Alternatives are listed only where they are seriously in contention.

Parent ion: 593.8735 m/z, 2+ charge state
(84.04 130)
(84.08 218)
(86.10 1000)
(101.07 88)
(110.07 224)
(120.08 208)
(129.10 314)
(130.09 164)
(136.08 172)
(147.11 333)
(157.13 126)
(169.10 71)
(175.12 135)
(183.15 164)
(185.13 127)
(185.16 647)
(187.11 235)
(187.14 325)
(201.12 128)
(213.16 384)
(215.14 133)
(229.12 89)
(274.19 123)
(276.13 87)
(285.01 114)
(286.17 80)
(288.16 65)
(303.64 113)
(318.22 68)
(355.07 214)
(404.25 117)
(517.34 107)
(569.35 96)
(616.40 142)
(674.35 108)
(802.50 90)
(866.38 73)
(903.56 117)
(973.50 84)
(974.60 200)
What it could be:
  VIATK[Carboxymethyl]VLGTVK - 35%
  VLATK[Carboxymethyl]VLGTVK - 35%
  another sequence or form - 30%
Neutral mass: 1185.732 Da
Fragment ions, taking the likeliest candidate:
ion	m/z
immonium K-NH3	84.08
immonium L/I	86.10
y1-H2O	129.10
y1-NH3	130.09
y1	147.11
int. IA-CO	157.13
int. IA	185.13
a2	185.16
int. TV	201.12
b2	213.16
b5++	286.17
int. TK[Carboxymethyl]	288.16
y4	404.25
y5	517.34
y6	616.40
y7	802.50
y8	903.56
y9	974.60

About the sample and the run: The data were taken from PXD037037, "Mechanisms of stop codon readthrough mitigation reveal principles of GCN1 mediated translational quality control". Species in the dataset: Caenorhabditis elegans and Homo sapiens. Proteins were digested with trypsin. Instrument used: Q Exactive HF. Fragmentation used: HCD.